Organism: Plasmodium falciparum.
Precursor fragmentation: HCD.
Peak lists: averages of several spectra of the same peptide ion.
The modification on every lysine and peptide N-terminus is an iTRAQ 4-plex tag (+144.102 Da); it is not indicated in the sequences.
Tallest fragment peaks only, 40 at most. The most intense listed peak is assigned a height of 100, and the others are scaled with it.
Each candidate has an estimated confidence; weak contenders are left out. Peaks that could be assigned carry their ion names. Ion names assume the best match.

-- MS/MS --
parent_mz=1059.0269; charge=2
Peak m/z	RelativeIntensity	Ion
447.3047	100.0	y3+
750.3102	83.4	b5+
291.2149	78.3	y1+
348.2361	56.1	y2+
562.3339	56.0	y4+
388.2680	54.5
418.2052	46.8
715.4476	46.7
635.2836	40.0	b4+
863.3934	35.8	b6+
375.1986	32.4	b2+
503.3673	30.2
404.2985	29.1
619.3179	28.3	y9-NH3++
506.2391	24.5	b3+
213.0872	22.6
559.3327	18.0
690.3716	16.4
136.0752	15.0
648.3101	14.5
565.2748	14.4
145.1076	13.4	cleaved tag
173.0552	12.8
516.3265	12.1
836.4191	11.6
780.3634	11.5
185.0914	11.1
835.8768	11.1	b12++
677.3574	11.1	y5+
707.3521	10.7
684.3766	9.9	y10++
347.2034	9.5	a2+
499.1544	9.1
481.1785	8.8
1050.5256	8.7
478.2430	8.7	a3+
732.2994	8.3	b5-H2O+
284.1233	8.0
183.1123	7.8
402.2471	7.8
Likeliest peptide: TEMEDLMSSKDDVGK
Confidence: 99%